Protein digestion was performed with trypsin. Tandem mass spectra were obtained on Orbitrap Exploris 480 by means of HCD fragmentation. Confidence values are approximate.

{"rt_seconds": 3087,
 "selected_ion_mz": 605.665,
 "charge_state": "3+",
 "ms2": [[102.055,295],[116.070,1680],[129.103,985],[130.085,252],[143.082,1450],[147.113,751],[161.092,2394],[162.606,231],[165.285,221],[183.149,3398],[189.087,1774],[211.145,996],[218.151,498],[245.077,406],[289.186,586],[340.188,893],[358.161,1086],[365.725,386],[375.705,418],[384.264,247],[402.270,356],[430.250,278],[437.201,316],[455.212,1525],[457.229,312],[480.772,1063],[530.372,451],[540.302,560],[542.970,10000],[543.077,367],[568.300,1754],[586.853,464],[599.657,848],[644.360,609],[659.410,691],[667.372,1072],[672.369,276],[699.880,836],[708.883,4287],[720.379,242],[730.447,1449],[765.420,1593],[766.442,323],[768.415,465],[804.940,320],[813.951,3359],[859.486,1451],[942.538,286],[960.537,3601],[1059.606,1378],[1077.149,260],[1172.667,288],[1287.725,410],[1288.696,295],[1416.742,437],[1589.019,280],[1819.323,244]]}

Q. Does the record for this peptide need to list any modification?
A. None.

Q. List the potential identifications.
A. {"STPIEDLVTEAEKLAAK": "99%"}

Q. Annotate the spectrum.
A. 102.06 immonium E, 129.10 y1-H2O, 130.09 y1-NH3, 143.08 internal AA, 147.11 y1, 161.09 a2, 183.15 internal PI-CO, 189.09 b2, 211.15 internal PI, 218.15 y2, 245.08 internal ED, 289.19 y3, 340.19 internal PIE, 358.16 internal IED, 365.73 y7^2+, 384.26 y4-H2O, 402.27 y4, 430.25 y8^2+, 455.21 internal PIED, 457.23 internal EDLV, 480.77 y9^2+, 530.37 y5, 542.97 y15^3+, 568.30 internal PIEDL, 586.85 y11^2+, 599.66 precursor-H2O^3+, 644.36 y12^2+, 659.41 y6, 699.88 y13-H2O^2+, 708.88 y13^2+, 730.45 y7, 765.42 y14^2+, 804.94 y15-H2O^2+, 813.95 y15^2+, 859.49 y8, 942.54 y9-H2O, 960.54 y9, 1059.61 y10, 1172.67 y11, 1287.73 y12, 1416.74 y13